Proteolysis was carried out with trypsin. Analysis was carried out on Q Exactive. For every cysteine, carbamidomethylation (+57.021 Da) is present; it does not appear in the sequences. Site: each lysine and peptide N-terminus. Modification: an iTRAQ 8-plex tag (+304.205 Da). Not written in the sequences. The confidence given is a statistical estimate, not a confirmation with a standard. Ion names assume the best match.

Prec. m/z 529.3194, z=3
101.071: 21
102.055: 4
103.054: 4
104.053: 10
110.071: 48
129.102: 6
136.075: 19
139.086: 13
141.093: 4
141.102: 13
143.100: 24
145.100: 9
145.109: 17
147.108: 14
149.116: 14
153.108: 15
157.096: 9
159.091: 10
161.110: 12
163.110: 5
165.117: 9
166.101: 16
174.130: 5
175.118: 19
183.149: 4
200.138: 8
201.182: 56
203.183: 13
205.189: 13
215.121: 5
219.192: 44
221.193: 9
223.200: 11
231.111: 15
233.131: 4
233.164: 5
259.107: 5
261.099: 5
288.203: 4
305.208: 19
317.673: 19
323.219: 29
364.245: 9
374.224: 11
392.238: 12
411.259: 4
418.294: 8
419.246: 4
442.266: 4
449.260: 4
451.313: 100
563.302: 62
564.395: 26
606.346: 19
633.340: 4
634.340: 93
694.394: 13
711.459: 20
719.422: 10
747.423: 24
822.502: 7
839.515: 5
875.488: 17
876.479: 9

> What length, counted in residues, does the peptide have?
It contains 9 residues.

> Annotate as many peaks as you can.
| m/z | ion |
|---|---|
| 451.313 | y1 |
| 564.395 | y2 |
| 711.459 | y3 |
| 839.515 | y4 |
| 392.238 | b1 |
| 449.260 | b2 |
| 563.302 | b3 |
| 634.340 | b4 |
| 747.423 | b5 |
| 875.488 | b6 |
| 822.502 | y4-NH3 |
| 364.245 | a1 |
| 606.346 | a4 |
| 719.422 | a5 |
| 101.071 | imm. Q |
| 305.208 | cleaved tag |

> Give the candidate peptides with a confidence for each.
SGNAIQFIK [99%]